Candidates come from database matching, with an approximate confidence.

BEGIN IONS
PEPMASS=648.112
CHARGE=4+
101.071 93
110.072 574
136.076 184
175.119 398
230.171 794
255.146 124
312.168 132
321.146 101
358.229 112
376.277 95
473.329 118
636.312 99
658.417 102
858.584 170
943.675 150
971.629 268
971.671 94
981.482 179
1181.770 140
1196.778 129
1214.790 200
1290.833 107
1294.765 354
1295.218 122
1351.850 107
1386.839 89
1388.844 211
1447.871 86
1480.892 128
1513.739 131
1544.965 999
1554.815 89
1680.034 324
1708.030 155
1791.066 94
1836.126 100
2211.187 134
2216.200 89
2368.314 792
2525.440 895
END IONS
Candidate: [TMT6plex]-GVK[TMT6plex]IDK[TMT6plex]TDYM[Oxidation]VGSYGPR
Assignment confidence: 90%
Modified residues: a TMT 6/10/11-plex tag on the N-terminus, a TMT 6/10/11-plex tag on K3, a TMT 6/10/11-plex tag on K6 and oxidation on M10
Molecular formula: C107[13C]12H192N25[15N]3O33S
Monoisotopic mass: 2588.4241 Da
Intensity explained: 43%
Backbone bonds with an ion: 5 of 16
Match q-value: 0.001
From protein: Rho GDP-dissociation inhibitor 1 (ARHGDIA, P52565)
Protein positions: 136-152
Taxon: Homo sapiens
Stretches of unproven order: G1-D5, K6-D8, M10-V11, G12-P16
Peaks accounted for: 1544.965 (b8); 230.171 (intact tag); 175.119 (y1); 1680.034 (a9); 971.629 (b5); 136.076 (Imm-Y); 981.482 (y9-CH4SO); 1708.030 (b9); 312.168 (y3-NH3); 255.146 (y2-NH3); 1295.218 (precursor++); 636.312 (y6); 1791.066 (b10-CH4SO); 1554.815 (y12-CH4SO)

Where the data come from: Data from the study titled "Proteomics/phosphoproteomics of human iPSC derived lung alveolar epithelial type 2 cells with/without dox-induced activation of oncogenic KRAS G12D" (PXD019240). The sample comes from Homo sapiens. Sample details: strain: iPSC line with NKX2-1 GFP and SFTPC tdTomato reporters; material: iPSC-derived alveolar epithelial type 2 cells; genotype: doxycycline-inducible KRAS G12D in AAVS1; extract: whole proteome; tmt mix: doxycycline vs vehicle. Digestion was done with trypsin. Instrument | Q Exactive HF-X. Processing: isotope clusters collapsed and converted to charge 1; other peaks left as measured.